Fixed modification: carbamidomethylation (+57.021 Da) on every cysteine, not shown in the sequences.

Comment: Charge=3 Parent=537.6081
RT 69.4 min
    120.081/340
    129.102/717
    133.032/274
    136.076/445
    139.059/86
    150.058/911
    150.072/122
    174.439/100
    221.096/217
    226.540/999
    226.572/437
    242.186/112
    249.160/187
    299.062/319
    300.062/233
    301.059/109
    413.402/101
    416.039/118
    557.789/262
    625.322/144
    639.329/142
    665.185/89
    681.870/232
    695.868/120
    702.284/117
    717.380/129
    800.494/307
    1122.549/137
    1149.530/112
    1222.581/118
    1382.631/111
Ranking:
1) KLTEEEIRDYLAM (prob. 0.90)
Modifications: none | Chemical formula: C70H115N17O24S | Theoretical neutral mass: 1609.8022 Da | Precursor mass error: +0.2 ppm | Share of listed intensity explained: 28% | Bonds covered: 5 of 12 | Precursor neutral mass: 1609.802 Da | Residues the ladder does not order: K1-L2, T3-D9
Fragment annotation: y1 (150.06), immonium Y (136.08), b9++ (557.79), y2 (221.10), b10++ (639.33), b11++ (695.87), b2 (242.19)

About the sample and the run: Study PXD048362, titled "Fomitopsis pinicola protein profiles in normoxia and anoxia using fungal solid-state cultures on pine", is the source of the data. Species: Fomitopsis pinicola. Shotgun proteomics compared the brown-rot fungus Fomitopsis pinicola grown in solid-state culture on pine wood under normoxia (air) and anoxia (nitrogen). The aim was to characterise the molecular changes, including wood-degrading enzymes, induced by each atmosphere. The proteins had been digested by trypsin. The mass spectrometer was Orbitrap Exploris 480.